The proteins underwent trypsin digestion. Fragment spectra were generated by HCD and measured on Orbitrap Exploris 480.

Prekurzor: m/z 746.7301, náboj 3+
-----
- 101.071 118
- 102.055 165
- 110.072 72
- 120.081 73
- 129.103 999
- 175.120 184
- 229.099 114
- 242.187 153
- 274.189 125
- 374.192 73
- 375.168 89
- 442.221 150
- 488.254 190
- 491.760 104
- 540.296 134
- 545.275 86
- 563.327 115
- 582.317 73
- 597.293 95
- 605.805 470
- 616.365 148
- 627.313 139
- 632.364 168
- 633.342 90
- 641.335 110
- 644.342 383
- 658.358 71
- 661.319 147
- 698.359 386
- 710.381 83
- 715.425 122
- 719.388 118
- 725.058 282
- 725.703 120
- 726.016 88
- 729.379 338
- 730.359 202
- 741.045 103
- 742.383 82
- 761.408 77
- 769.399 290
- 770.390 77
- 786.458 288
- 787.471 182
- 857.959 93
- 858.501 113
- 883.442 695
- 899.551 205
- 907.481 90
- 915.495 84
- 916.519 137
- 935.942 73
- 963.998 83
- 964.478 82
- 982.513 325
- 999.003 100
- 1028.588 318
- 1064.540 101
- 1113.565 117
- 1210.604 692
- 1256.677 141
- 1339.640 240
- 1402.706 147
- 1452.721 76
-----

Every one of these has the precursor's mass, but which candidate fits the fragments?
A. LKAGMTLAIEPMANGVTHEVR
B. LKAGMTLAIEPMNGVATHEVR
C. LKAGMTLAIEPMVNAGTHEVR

The answer is C. How many b and y ions does each candidate match? 19 for A, 19 for B and 23 for C.

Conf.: 0.99
Assignments: 175.12 [y1 +R]; 274.19 [y2 +V]; 540.30 [y4 +HE]; 641.34 [y5 +T]; 698.36 [y6 +G]; 769.40 [y7 +A]; 883.44 [y8 +N]; 442.22 [y8^2]; 982.51 [y9 +V]; 491.76 [y9^2]; 1113.57 [y10 +M]; 1210.60 [y11 +P]; 605.81 [y11^2]; 1339.64 [y12 +E]; 1452.72 [y13 +I]; 999.00 [y19^2]; 242.19 [b2 +LK]; 715.43 [b7]; 786.46 [b8 +A]; 899.55 [b9 +I]; 1028.59 [b10 +E]; 563.33 [b11^2 +P]; 1256.68 [b12 +M]; 597.29 [y11-NH3^2]; 661.32 [y12-H2O^2]; 741.05 [prec-NH3^3]; 229.10 [internal-PM]; 102.06 [immonium E]; 110.07 [immonium H]